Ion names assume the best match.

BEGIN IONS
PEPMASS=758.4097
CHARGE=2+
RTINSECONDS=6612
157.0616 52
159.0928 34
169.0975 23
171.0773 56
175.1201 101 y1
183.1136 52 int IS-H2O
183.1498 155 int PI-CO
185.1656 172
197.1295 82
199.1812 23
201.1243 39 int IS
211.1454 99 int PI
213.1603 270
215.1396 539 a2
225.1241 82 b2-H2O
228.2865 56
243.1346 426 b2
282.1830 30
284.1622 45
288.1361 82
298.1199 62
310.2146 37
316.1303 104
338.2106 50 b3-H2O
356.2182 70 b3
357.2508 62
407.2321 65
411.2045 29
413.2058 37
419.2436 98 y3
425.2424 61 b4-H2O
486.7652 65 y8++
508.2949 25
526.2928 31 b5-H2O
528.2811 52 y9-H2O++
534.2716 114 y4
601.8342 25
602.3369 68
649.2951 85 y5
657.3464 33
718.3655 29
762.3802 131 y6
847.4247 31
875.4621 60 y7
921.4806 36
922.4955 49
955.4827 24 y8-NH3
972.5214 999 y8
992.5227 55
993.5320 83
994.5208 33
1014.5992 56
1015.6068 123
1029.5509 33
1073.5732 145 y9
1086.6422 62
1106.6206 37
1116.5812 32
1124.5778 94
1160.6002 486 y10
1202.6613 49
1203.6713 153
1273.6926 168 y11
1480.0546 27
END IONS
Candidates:
- EIISTPIIDDMLR - 99%
PTMs: none
Formula: C66H114N16O22S
Theoretical neutral mass: 1514.8014 Da
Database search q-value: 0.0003
Taxon: Bombyx mori
Neutral mass: 1514.805 Da
Order not shown by the fragments: E1-I2, M11-L12

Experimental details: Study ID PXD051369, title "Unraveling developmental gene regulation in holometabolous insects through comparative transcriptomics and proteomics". Sample source (organism): Bombyx mori. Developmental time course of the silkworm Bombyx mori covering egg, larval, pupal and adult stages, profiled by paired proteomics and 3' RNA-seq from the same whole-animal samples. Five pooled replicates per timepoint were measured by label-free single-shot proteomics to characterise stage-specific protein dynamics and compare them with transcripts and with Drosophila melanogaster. Conditions of this sample: material: whole animal; time: pupa, day 3 post-pupation; stage: pupa. The digestion used trypsin. Tandem mass spectra were obtained on Orbitrap Exploris 480 by means of HCD fragmentation.